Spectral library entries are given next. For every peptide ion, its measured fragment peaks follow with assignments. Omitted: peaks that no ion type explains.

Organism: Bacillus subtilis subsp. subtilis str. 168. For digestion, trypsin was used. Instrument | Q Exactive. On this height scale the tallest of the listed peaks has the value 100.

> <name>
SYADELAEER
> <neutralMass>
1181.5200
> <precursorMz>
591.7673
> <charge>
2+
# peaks
223.108	100 a_2
932.432	51 y_8
251.103	30 b_2
136.076	26 immonium Y
201.087	24 internal AE
861.396	23 y_7
173.092	15 internal AE-CO
504.241	15 y_4
617.325	13 y_5
746.369	11 y_6
175.120	10 y_1
304.163	9 y_2
187.071	6 internal AD
102.056	4 immonium E
433.205	3 y_3
159.077	3 internal AD-CO
316.115	3 internal ADE
245.078	2 internal DE
158.093	2 y_1-NH3
314.172	2 internal ELA
322.143	1 b_3
728.360	1 y_6-H2O
Conf.: 0.99